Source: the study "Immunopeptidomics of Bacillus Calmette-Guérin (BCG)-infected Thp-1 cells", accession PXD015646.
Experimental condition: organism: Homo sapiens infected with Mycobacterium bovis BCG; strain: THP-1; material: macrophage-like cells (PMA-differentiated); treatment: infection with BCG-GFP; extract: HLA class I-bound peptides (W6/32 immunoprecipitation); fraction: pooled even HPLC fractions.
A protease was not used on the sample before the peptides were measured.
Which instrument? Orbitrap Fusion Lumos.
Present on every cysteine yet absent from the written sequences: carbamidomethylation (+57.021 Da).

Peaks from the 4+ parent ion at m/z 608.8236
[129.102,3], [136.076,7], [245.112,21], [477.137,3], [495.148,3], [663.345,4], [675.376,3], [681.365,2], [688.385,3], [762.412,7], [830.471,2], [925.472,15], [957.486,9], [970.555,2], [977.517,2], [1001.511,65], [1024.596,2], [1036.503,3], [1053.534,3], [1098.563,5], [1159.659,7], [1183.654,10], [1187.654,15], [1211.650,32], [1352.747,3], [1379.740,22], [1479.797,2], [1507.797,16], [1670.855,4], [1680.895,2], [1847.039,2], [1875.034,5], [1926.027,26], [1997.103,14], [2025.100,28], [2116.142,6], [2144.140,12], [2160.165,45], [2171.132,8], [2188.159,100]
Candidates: {"TPDIRRFDPIPAQYVRVYPE": "99%"}
Modified residues: none
Chemical formula: C112H170N30O31
Calculated mass: 2431.2648 Da
Error: +0.2 ppm
Protein match: Neuropilin-2 (NRP2, O60462)
Observed mass: 2431.265 Da
Order not shown by the fragments: T1-D8, P11-A12, P19-E20
Ion assignments:
245.11 y2
663.35 y5
762.41 y6
925.47 y7
1053.53 y8
1001.51 b8
1098.56 b9
1211.65 b10
1379.74 b12
1507.80 b13
1670.86 b14
1926.03 b16
2025.10 b17
2188.16 b18
1036.50 y8-17
681.37 b12-18^2
2171.13 b18-17
1183.65 a10
1479.80 a13
1997.10 a17
2160.17 a18
136.08 immonium Y